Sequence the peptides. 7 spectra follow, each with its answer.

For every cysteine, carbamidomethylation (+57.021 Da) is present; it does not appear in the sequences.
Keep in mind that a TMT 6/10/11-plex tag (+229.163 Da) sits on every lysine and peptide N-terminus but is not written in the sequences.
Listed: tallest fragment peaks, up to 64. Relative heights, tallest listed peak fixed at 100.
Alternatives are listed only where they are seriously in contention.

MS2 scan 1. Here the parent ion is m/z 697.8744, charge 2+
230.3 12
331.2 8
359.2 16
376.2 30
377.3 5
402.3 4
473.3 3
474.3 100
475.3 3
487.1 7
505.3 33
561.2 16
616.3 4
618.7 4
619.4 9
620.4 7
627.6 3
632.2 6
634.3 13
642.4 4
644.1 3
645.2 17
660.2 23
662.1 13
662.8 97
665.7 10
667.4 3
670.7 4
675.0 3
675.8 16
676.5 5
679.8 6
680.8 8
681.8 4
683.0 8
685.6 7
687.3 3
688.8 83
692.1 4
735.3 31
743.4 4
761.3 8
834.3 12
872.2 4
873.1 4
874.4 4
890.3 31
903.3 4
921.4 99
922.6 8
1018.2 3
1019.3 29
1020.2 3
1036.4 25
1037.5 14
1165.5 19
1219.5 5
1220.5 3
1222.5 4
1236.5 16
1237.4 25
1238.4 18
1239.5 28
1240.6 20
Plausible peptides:
#1 EDSVTEEK | 99%
Modifications: only the fixed ones
Precursor mass error: +0.0 ppm
Bond coverage: 7 of 7
Source protein: Zinc finger FYVE domain-containing protein (Zfyve9, A2A8R0)
Matched peaks: a1 331.2; y1 376.2; y1 M+1 377.3; b2 474.3; b2 M+1 475.3; y2 505.3; b3 561.2; y3-H2O 616.3; a4 632.2; y3 634.3; b4-H2O 642.4; b4 660.2; parent-H2O++ 688.8; y4 735.3; b5-H2O 743.4; b5 761.3; y5 834.3; b6 890.3; y6 921.4; y6 M+1 922.6; b7 1019.3; b7 M+1 1020.2; y7 1036.4; y7 M+1 1037.5

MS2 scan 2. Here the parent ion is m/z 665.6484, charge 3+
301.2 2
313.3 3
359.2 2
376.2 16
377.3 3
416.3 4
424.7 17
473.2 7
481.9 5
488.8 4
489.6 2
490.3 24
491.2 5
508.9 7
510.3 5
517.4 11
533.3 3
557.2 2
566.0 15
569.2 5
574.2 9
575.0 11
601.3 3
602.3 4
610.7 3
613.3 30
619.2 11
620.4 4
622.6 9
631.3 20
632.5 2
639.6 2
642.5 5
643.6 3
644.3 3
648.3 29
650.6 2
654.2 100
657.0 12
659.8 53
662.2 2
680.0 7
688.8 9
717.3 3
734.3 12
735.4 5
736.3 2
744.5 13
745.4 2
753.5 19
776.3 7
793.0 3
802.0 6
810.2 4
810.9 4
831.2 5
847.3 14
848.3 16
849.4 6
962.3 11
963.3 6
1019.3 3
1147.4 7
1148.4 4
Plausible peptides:
#1 DTSENADGQNDENK | 99%
Modifications: only the fixed ones
Precursor mass error: +0.2 ppm
Bond coverage: 10 of 13
Source protein: Matrin-3 (Matr3, Q8K310)
Matched peaks: y1-NH3 359.2; y1 376.2; y1 M+1 377.3; y5++ 424.7; y2 490.3; y2 M+1 491.2; b8++ 510.3; y7++ 517.4; b9++ 574.2; y8++ 575.0; y3 619.2; y3 M+1 620.4; b10++ 631.3; b4-H2O 644.3; parent-H2O+++ 659.8; b4 662.2; b11++ 688.8; y4-NH3 717.3; y4 734.3; y4 M+1 735.4; b12++ 753.5; b5 776.3; b13++ 810.2; b6 847.3; y5 848.3; y5 M+1 849.4; b7 962.3; b7 M+1 963.3; b8 1019.3; b9 1147.4

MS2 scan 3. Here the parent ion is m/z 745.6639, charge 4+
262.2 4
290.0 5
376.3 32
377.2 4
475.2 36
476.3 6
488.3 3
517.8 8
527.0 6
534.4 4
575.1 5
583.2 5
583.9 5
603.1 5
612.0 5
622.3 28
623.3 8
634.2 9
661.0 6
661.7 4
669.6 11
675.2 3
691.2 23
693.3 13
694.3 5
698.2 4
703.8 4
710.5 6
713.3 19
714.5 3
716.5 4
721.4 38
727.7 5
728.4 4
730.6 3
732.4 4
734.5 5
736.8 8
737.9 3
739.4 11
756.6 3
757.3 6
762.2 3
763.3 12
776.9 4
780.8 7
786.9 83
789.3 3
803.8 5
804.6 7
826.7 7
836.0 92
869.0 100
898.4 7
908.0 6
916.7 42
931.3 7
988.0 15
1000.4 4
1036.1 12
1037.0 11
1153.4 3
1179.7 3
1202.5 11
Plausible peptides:
#1 AFGDVFSVIGVREPQPAASEAFVK | 90%
Modifications: only the fixed ones
Precursor mass error: -0.2 ppm
Bond coverage: 9 of 23
Matched peaks: y1 376.3; y1 M+1 377.2; y2 475.2; y2 M+1 476.3; y3 622.3; y3 M+1 623.3; y4 693.3; y4 M+1 694.3; b12++ 739.4; b13++ 803.8; b15++ 916.7; b17++ 1000.4; b18++ 1036.1; b21++ 1179.7

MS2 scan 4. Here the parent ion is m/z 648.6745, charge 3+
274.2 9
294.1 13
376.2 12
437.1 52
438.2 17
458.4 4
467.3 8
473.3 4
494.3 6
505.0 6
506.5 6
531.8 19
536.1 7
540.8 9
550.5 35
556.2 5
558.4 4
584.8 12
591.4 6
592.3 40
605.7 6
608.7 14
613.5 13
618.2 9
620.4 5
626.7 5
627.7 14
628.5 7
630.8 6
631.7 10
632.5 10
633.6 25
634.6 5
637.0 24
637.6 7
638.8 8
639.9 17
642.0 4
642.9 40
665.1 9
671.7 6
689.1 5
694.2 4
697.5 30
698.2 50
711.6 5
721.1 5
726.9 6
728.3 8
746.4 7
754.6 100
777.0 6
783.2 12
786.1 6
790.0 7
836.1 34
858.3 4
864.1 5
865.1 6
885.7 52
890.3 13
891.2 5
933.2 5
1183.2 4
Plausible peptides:
#1 IENMDTFSNLLYVR | 90%
Modifications: only the fixed ones
Precursor mass error: -0.4 ppm
Bond coverage: 7 of 13
Source protein: Cell division cycle protein 23 homolog (Cdc23, Q8BGZ4)
Matched peaks: y2 274.2; y3 437.1; y3 M+1 438.2; y8++ 506.5; b7-H2O++ 531.8; b7++ 540.8; y4 550.5; a3 558.4; b8++ 584.8; parent-H2O+++ 642.9; b10++ 698.2; b11++ 754.6; b12++ 836.1; b13++ 885.7

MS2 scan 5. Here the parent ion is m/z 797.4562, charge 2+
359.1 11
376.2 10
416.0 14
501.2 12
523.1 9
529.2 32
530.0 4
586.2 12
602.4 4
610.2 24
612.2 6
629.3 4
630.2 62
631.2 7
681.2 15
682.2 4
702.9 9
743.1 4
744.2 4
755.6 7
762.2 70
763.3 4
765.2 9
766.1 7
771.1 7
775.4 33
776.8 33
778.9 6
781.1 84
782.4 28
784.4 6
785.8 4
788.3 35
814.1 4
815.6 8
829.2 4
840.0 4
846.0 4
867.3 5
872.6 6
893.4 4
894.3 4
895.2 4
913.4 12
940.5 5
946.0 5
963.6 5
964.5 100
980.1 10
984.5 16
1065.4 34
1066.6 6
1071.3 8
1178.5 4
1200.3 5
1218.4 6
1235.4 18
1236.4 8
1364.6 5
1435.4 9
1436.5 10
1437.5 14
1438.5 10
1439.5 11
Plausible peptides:
#1 EGITPWASFK | 99%
Modifications: only the fixed ones
Precursor mass error: +0.6 ppm
Bond coverage: 9 of 9
Source protein: A-kinase anchor protein 12 (Akap12, Q9WTQ5)
Matched peaks: b1 359.1; y1 376.2; b2 416.0; a3 501.2; y2 523.1; b3 529.2; b3 M+1 530.0; a4 602.4; y3 610.2; b4-H2O 612.2; b4 630.2; b4 M+1 631.2; y4 681.2; y4 M+1 682.2; parent-H2O++ 788.3; y5 867.3; b6-H2O 895.2; b6 913.4; y6 964.5; b7 984.5; y7 1065.4; y7 M+1 1066.6; b8 1071.3; y8 1178.5; b9-H2O 1200.3; y9 1235.4; y9 M+1 1236.4

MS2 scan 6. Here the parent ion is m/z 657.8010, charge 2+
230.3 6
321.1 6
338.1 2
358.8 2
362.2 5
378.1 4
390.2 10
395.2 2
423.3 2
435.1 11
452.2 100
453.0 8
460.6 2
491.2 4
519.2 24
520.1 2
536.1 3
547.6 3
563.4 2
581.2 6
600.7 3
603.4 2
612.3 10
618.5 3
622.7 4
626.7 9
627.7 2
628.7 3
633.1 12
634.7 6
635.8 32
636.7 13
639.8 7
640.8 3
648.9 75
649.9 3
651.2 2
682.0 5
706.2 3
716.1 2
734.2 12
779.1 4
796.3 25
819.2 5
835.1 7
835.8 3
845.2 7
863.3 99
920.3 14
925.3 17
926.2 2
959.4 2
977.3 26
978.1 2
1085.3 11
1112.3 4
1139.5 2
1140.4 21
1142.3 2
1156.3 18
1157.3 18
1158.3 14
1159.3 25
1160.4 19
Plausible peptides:
#1 CENTEGGYR | 99%
Modifications: only the fixed ones
Precursor mass error: +0.1 ppm
Bond coverage: 8 of 8
Source protein: Protein disulfide isomerase Creld1 (Creld1, Q91XD7)
Matched peaks: y2-NH3 321.1; y2 338.1; a1 362.2; y3-NH3 378.1; b1 390.2; y3 395.2; y4-NH3 435.1; y4 452.2; y4 M+1 453.0; a2 491.2; b2 519.2; b2 M+1 520.1; y5 581.2; b3 633.1; parent-H2O++ 648.9; a4 706.2; b4 734.2; y7 796.3; b5 863.3; b6 920.3; y8 925.3; y8 M+1 926.2; b7-H2O 959.4; b7 977.3; b7 M+1 978.1; b8 1140.4

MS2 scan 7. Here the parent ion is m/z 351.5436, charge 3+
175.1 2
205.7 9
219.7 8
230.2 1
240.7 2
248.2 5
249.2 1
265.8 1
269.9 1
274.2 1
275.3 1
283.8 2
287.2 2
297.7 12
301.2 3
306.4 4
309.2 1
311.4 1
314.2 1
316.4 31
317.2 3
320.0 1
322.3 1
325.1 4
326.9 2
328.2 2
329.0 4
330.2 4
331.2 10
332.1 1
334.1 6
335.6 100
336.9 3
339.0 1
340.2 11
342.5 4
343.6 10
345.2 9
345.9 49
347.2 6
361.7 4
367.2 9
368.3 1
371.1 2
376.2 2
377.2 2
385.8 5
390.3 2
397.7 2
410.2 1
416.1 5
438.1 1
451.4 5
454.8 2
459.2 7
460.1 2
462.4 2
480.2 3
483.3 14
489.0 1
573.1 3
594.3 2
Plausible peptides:
#1 HLNQGVR | 95%
Modifications: only the fixed ones
Precursor mass error: +0.0 ppm
Bond coverage: 5 of 6
Source protein: Ephrin type-A receptor 4 (Epha4, Q03137)
Matched peaks: b3++ 297.7; y3 331.2; y6++ 343.6; parent-H2O+++ 345.9; b4++ 361.7; b1 367.2; b1 M+1 368.3; b5++ 390.3; y4 459.2; y4 M+1 460.1; b2 480.2; y5 573.1

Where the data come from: The sample was obtained from Mus musculus. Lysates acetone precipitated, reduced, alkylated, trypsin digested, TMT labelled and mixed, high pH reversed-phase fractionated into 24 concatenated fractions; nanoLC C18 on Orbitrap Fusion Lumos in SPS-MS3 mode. For digestion, trypsin was used. The data were collected using CID fragmentation. Fragment tolerance: 0.5 m/z.